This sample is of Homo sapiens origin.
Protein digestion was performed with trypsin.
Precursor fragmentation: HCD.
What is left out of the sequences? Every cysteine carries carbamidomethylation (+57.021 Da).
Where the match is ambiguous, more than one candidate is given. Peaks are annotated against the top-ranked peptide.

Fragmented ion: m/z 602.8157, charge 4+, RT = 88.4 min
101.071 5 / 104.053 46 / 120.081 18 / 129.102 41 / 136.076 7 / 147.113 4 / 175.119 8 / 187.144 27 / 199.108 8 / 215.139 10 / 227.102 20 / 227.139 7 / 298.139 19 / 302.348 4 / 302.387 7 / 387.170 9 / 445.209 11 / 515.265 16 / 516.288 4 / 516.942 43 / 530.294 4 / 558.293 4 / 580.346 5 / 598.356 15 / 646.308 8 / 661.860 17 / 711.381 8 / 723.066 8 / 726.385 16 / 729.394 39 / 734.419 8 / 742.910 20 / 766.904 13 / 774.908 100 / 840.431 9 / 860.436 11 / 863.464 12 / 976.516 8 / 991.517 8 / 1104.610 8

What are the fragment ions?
[(147.11, "y1 +K"), (734.42, "y6"), (863.46, "y7 +E"), (991.52, "y8 +Q"), (1104.61, "y9 +L"), (661.86, "y11++ +AF"), (726.39, "y12++ +E"), (774.91, "y13++ +P"), (516.94, "y13+++"), (840.43, "y14++ +M"), (215.14, "b2 +TL"), (598.36, "b6"), (729.39, "b7 +M"), (860.44, "b8 +M"), (129.10, "y1-H2O"), (742.91, "y13-CH4SO++"), (580.35, "b6-H2O"), (711.38, "b7-H2O"), (187.14, "a2"), (199.11, "internal PE-CO"), (227.10, "internal PE"), (298.14, "internal PEA"), (387.17, "internal PGTM"), (445.21, "internal PEAF"), (558.29, "internal PEAFL"), (101.07, "immonium Q"), (104.05, "immonium M"), (120.08, "immonium F")]

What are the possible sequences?
TLKPGTMMPEAFLQEAQIM(+15.99)KK [confident, 99%]

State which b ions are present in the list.
b2, b6, b7 and b8.

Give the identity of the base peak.
m/z 774.908 is identified as y13++, representing the last 13 residues (PEAFLQEAQIMKK), charge 2+.

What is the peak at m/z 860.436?
m/z 860.436 is due to b8, that is, the first 8 residues (TLKPGTMM), charge 1+.

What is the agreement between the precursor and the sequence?
Expected m/z 602.8151; deviation +1.0 ppm.